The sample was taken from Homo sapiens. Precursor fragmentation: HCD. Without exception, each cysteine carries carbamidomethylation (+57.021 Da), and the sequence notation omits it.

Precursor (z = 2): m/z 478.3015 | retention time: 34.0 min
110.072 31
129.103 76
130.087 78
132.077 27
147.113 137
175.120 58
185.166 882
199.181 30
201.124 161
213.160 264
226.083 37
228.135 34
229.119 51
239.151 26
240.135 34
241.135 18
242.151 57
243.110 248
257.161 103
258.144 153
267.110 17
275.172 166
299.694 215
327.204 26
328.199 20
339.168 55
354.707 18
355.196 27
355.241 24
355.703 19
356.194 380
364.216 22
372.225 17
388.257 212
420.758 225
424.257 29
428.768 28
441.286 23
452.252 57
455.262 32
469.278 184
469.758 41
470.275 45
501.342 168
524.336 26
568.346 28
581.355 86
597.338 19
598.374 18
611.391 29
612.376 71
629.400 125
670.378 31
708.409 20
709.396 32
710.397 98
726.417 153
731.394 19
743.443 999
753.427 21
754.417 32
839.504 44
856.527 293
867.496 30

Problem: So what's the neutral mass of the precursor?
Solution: Taking the proton mass 1.00728 off the m/z and then multiplying by 2 gives 954.588 Da.

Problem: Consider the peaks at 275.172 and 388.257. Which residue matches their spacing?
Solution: The spacing comes out at 113.085. That corresponds to leucine or isoleucine (L/I), residue mass 113.084.

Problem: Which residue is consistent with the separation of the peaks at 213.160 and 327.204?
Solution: A difference of 114.044 is observed; it matches asparagine (N), residue mass 114.043.

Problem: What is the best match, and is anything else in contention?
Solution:
  VLNQLIQK - 0.99

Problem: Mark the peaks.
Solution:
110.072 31 n/a
129.103 76 y1-H2O
130.087 78 y1-NH3
132.077 27 n/a
147.113 137 y1
175.120 58 n/a
185.166 882 a2
199.181 30 n/a
201.124 161 n/a
213.160 264 b2
226.083 37 n/a
228.135 34 LN internal
229.119 51 n/a
239.151 26 n/a
240.135 34 n/a
241.135 18 n/a
242.151 57 QL internal
243.110 248 NQ internal
257.161 103 y2-H2O
258.144 153 y2-NH3
267.110 17 n/a
275.172 166 y2
299.694 215 n/a
327.204 26 b3
328.199 20 n/a
339.168 55 n/a
354.707 18 n/a
355.196 27 n/a
355.241 24 n/a
355.703 19 n/a
356.194 380 LNQ internal
364.216 22 n/a
372.225 17 y6(2+)
388.257 212 y3
420.758 225 n/a
424.257 29 n/a
428.768 28 y7(2+)
441.286 23 n/a
452.252 57 n/a
455.262 32 b4
469.278 184 LNQL internal
469.758 41 n/a
470.275 45 n/a
501.342 168 y4
524.336 26 n/a
568.346 28 b5
581.355 86 n/a
597.338 19 n/a
598.374 18 n/a
611.391 29 n/a
612.376 71 y5-NH3
629.400 125 y5
670.378 31 n/a
708.409 20 n/a
709.396 32 n/a
710.397 98 n/a
726.417 153 y6-NH3
731.394 19 n/a
743.443 999 y6
753.427 21 n/a
754.417 32 n/a
839.504 44 y7-NH3
856.527 293 y7
867.496 30 n/a

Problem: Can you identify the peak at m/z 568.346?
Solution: The peak at m/z 568.346 is assigned to b5, which represents the first 5 residues (VLNQL), charge 1+.

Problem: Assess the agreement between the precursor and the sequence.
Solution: Taking 478.3004 as the calculated m/z, the error equals +2.3 ppm.

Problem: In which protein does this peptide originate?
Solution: Vacuolar protein sorting-associated protein 35 (VPS35, Q96QK1), residues 742 to 749.